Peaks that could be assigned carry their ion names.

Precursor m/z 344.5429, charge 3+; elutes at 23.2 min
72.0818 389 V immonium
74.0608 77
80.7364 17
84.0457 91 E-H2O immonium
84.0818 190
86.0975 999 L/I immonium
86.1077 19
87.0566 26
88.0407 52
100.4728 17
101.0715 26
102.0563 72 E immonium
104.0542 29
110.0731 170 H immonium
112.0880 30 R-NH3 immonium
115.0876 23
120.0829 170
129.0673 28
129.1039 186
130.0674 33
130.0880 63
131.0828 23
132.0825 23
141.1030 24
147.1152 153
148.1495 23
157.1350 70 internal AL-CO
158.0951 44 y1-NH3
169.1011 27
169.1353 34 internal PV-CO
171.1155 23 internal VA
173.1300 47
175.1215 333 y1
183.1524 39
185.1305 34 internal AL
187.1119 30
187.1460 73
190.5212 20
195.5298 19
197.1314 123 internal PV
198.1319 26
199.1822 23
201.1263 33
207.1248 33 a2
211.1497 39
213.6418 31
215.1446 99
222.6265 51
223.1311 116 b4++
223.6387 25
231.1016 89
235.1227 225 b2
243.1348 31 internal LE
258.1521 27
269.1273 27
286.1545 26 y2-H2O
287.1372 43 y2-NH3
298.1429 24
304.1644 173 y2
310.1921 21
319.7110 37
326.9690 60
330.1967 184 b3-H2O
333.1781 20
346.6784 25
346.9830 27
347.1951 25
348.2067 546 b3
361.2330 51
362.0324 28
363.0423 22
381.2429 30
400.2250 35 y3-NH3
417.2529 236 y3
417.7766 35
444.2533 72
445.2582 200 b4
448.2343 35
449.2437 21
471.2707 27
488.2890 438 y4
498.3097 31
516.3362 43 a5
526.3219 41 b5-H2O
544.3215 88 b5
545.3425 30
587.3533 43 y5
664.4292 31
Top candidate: HPLPVALER
Est. probability: 99%
Mods: none
Chemical formula: C47H78N14O12
Theoretical neutral mass: 1030.5924 Da
Error: +14.0 ppm
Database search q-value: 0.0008
Protein: Ornithine aminotransferase, mitochondrial (OAT, P04181)
Taxon: Homo sapiens
Residues whose order the peaks leave open: H1-P2

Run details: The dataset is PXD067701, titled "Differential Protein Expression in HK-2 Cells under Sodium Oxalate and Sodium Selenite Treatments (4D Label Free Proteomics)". The origin of the sample is Homo sapiens. Experimental condition: strain: HK-2; material: cells; treatment: sodium oxalate. The peptides result from digestion with trypsin. Measured on Q Exactive (HCD).